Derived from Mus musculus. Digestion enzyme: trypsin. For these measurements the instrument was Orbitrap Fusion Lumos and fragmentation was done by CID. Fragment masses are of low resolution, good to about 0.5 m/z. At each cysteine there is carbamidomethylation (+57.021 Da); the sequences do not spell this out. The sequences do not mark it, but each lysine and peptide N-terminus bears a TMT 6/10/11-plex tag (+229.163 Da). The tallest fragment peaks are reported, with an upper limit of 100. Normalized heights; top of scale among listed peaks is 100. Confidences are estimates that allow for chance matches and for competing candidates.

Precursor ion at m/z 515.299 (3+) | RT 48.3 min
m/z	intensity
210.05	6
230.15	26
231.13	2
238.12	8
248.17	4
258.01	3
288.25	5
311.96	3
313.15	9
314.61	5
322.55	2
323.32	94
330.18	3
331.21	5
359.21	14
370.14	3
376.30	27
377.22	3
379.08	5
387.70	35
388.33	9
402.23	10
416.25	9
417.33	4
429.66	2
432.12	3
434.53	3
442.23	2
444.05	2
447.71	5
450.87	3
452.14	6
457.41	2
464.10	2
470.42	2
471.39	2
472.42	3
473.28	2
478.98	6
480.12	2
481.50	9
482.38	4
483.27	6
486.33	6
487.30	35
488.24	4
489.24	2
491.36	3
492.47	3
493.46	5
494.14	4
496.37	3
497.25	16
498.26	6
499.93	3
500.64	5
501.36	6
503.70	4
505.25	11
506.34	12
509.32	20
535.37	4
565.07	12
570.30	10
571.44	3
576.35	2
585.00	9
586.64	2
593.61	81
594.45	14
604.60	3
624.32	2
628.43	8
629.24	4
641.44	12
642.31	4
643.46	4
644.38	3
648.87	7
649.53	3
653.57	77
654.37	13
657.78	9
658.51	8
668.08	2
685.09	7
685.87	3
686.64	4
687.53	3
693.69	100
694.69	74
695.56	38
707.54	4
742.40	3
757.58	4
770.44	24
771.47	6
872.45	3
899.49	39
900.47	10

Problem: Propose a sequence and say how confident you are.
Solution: EGPGAEELRK (confidence 0.99)

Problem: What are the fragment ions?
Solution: 323.32 is y3++ | 331.21 is a1 | 359.21 is b1 | 376.30 is y1 | 377.22 is y1 iso1 | 387.70 is y4++ | 416.25 is b2 | 509.32 is prec-H2O+++ | 565.07 is y8++ | 570.30 is b4 | 571.44 is b4 iso1 | 585.00 is b9++ | 593.61 is y9++ | 641.44 is b5 | 642.31 is b5 iso1 | 770.44 is b6 | 771.47 is b6 iso1 | 899.49 is b7 | 900.47 is b7 iso1